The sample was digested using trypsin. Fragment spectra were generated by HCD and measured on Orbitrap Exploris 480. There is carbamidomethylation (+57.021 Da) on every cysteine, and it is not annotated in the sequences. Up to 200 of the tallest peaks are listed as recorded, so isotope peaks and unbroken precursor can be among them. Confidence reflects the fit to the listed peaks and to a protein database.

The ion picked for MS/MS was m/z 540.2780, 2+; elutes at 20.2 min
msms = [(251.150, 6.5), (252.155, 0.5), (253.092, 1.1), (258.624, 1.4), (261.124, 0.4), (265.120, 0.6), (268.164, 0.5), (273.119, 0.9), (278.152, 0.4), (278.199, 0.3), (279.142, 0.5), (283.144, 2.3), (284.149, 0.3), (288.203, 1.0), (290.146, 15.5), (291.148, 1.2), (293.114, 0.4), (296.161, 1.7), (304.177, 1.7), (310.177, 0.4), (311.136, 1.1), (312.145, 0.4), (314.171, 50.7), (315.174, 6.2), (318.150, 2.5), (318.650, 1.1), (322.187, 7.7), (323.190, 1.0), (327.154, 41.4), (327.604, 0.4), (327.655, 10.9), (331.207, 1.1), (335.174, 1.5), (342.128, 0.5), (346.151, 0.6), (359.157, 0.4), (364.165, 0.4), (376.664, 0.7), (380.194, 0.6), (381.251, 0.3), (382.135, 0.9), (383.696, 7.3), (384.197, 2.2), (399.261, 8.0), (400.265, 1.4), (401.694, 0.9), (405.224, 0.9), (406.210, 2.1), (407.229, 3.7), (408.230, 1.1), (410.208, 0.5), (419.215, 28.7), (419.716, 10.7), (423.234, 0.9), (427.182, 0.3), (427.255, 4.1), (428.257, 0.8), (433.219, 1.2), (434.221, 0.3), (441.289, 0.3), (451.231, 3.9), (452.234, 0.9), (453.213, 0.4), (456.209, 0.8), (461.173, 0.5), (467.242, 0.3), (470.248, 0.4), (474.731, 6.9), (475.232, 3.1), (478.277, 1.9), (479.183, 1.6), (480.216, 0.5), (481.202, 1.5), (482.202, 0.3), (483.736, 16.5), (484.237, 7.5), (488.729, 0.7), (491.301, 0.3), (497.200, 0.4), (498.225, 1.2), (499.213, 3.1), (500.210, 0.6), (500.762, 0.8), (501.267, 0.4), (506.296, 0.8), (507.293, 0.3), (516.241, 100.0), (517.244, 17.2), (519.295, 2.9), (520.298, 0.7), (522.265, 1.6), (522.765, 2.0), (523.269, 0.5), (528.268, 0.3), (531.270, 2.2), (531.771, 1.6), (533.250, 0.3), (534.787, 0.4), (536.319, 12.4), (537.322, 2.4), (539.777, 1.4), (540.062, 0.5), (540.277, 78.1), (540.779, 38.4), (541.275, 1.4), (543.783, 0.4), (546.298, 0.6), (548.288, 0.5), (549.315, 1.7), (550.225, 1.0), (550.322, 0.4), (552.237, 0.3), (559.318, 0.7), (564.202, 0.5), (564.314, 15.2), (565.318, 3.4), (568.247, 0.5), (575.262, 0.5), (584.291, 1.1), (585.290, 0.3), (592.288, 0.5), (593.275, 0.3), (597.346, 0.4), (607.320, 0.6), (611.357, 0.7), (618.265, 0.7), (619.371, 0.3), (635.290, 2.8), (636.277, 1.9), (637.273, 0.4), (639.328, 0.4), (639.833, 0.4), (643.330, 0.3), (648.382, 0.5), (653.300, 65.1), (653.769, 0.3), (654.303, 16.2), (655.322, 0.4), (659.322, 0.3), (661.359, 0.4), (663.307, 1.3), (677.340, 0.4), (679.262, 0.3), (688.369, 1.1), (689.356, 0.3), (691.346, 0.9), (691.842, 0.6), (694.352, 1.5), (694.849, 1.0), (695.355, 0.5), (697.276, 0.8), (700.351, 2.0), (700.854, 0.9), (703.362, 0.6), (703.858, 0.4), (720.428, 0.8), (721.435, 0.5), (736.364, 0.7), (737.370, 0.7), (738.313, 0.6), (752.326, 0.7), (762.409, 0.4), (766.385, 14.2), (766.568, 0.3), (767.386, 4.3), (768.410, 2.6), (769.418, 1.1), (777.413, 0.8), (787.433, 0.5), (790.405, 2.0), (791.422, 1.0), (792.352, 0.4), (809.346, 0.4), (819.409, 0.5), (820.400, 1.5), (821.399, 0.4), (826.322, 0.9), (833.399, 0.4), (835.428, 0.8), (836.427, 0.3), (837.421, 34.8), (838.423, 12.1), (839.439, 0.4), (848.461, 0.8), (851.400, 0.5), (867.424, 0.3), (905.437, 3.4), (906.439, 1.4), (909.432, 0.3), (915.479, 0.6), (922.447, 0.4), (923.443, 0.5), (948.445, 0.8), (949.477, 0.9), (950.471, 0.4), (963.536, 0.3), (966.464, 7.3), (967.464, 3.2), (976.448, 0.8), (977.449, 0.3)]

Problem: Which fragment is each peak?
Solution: 290.146 [y2 +DR], 516.241 [y4 +PE], 258.624 [y4^2], 653.300 [y5 +H], 327.154 [y5^2], 766.385 [y6 +I], 383.696 [y6^2], 837.421 [y7 +A], 419.215 [y7^2], 966.464 [y8 +E], 483.736 [y8^2], 314.171 [b3 +LEA], 427.255 [b4 +I], 564.314 [b5 +H], 790.405 [b7 +PE], 905.437 [b8 +D], 273.119 [y2-17], 499.213 [y4-17], 635.290 [y5-18], 636.277 [y5-17], 318.150 [y5-18^2], 819.409 [y7-18], 820.400 [y7-17], 410.208 [y7-18^2], 948.445 [y8-18], 474.731 [y8-18^2], 296.161 [b3-18], 546.298 [b5-18], 399.261 [a4], 536.319 [a5], 762.409 [a7], 531.270 [p-18^2], 540.277 [p^2], 251.150 [int IH], 322.187 [int AIH], 342.128 [int PED], 451.231 [int EAIH], 252.155 [int IH+i], 291.148 [y2+i], 315.174 [b3+i], 318.650 [y5-18^2+i], 323.190 [int AIH+i], 327.655 [y5^2+i], 384.197 [y6^2+i], 400.265 [a4+i], 419.716 [y7^2+i], 428.257 [b4+i], 452.234 [int EAIH+i], 475.232 [y8-18^2+i], 484.237 [y8^2+i], 517.244 [y4+i], 531.771 [p-18^2+i], 537.322 [a5+i], 540.779 [p^2+i], 565.318 [b5+i], 654.303 [y5+i], 767.386 [y6+i], 821.399 [y7-17+i], 838.423 [y7+i], 906.439 [b8+i], 967.464 [y8+i]

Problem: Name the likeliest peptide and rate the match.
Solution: LEAIHPEDR, 99%